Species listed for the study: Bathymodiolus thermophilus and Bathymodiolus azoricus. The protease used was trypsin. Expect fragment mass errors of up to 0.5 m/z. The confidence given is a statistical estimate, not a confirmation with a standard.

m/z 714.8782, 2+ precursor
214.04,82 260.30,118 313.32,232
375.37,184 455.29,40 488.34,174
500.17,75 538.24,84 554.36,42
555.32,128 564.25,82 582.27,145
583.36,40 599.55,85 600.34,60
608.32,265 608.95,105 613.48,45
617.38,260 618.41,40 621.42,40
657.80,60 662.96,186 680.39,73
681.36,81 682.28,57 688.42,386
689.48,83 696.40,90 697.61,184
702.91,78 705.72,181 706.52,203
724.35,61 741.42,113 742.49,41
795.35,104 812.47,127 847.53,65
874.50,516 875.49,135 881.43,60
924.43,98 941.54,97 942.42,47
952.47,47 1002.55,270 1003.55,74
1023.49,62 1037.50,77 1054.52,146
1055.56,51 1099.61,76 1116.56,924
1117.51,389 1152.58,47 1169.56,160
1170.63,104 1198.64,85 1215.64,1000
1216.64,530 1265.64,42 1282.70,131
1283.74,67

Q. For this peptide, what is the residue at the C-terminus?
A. Lysine (K)

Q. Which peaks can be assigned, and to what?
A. 260.30 y2 +IK, 375.37 y3 +D, 488.34 y4 +L, 617.38 y5 +E, 688.42 y6 +A, 874.50 y7 +W, 1002.55 y8 +Q, 1116.56 y9 +N, 1215.64 y10 +V, 608.32 y10^2, 657.80 y11^2 +V, 214.04 b2 +NV, 313.32 b3 +V, 555.32 b5 +NQ, 741.42 b6 +W, 812.47 b7 +A, 941.54 b8 +E, 1054.52 b9 +L, 1169.56 b10 +D, 1282.70 b11 +I, 1099.61 y9-17, 1198.64 y10-17, 538.24 b5-17, 724.35 b6-17, 795.35 b7-17, 924.43 b8-17, 1037.50 b9-17, 1152.58 b10-17, 1265.64 b11-17, 705.72 parent-18^2, 618.41 y5 isotope, 689.48 y6 isotope, 742.49 b6 isotope, 875.49 y7 isotope, 942.42 b8 isotope, 1003.55 y8 isotope, 1055.56 b9 isotope, 1117.51 y9 isotope, 1170.63 b10 isotope, 1216.64 y10 isotope, 1283.74 b11 isotope

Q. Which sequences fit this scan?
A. NVVNQWAELDIK
Probability: 99%

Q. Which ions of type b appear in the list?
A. b2, b3, b5, b6, b7, b8, b9, b10 and b11.

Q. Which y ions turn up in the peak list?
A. y2, y3, y4, y5, y6, y7, y8, y9, y10 and y11.